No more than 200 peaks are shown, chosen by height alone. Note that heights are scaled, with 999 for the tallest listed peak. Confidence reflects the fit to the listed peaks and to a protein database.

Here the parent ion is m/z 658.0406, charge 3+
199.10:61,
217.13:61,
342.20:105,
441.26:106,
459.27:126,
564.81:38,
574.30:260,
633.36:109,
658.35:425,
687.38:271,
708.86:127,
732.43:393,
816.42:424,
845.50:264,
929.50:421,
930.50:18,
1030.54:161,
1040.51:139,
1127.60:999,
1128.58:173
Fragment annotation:
- y4, 459.27
- y5, 574.30
- y6, 687.38
- y7, 816.42
- y8, 929.50
- y9, 1030.54
- y10, 1127.60
- b5, 633.36
- b6, 732.43
- b7, 845.50
- internal-DLL, 342.20
- y8 M+1, 930.50
Ranked matches: {"YKDLLVLPTLELDNGLR": 0.99}
Modifications: none
Matched intensity: 76%
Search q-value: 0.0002
Source protein: Methionine--tRNA ligase, cytoplasmic (MetRS, A1ZBE9)
Protein positions: 38-54
Protein's organism: Drosophila melanogaster
Neutral mass: 1971.100 Da
Order taken from the database: Y1-L5, N14-R17

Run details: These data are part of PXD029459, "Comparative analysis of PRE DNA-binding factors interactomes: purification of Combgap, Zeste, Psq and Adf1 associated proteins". The sample was obtained from Drosophila melanogaster. Protease: trypsin. Source instrument: Orbitrap Fusion Lumos.